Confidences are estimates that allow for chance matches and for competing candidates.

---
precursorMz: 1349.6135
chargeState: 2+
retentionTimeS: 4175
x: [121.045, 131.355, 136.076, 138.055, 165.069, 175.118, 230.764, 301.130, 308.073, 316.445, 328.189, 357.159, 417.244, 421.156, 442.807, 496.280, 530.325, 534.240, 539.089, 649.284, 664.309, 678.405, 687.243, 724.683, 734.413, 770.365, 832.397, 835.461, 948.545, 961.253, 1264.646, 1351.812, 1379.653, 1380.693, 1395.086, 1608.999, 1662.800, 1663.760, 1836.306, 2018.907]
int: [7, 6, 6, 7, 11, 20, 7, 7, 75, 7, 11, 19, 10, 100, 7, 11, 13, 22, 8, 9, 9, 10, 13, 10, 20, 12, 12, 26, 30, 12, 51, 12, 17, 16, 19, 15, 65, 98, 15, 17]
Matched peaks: {"y1": 175.118, "int. NW": 301.130, "b2": 308.073, "b3-CH4SO": 357.159, "y3": 417.244, "b3": 421.156, "y4": 530.325, "b4": 534.240, "y6": 734.413, "b6-CH4SO": 770.365, "y7": 835.461, "y8": 948.545, "y12": 1264.646, "y16": 1662.800}
Interpretation: M[+15.9949]C[+57.0215]LLNWSDPADDGGSDITGFIIER
Reliability: firm, 99%
Alternatives: none
Formula: C115H176N30O41S2
Calculated monoisotopic mass: 2697.2051 Da
Intensity explained: 56%
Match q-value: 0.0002
From protein: Titin (Ttn, A2ASS6)
Location: 17001-17024
Protein's organism: Mus musculus
Neutral mass: 2697.212 Da

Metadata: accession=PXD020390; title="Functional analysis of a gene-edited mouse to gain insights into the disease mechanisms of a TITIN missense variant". Sample species: Mus musculus. The sample: material: heart. Digest: trypsin. The spectra were recorded on Q Exactive.